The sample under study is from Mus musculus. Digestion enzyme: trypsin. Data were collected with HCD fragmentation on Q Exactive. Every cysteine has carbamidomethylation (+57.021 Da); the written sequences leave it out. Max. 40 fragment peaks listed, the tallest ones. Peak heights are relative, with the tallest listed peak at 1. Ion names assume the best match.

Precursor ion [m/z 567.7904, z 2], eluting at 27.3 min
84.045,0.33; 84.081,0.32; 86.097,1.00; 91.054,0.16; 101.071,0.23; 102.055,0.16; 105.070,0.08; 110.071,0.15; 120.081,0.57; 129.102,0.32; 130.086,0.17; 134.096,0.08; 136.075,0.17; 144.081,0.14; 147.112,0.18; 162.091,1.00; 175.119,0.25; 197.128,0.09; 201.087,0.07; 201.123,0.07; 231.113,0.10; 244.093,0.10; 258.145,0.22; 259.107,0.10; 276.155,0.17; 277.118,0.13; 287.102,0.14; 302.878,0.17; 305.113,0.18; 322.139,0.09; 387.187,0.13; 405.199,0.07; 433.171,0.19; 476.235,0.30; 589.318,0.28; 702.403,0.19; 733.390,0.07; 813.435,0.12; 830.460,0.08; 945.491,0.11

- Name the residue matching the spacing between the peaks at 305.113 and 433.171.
  gap=128.058; residue=glutamine (Q); residue mass=128.059

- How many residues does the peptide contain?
  The peptide is 9 residues long.

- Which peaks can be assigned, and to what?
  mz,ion
147.112,y1 +K
276.155,y2 +E
405.199,y3 +E
476.235,y4 +A
589.318,y5 +L
702.403,y6 +L
830.460,y7 +Q
945.491,y8 +D
305.113,b2 +[Acetyl]-FD
433.171,b3 +Q
129.102,y1-18
130.086,y1-17
258.145,y2-18
387.187,y3-18
813.435,y7-17
287.102,b2-18
162.091,a1
277.118,a2
201.087,int. AE
244.093,int. DQ
84.045,imm(E-18)
84.081,imm(K-17)
86.097,imm(L/I)
101.071,imm(Q)
102.055,imm(E)
120.081,imm(F)

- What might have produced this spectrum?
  {"[Acetyl]-FDQLLAEEK": "90%"}

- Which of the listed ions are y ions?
  y1, y2, y3, y4, y5, y6, y7 and y8.

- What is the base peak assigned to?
  Ion a1 is the peak at m/z 162.091: the first residue (F), charge 1+, minus CO.

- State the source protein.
  Myosin-10 (Myh10, Q61879), residues 1453 to 1461 (shared; other genes: 3).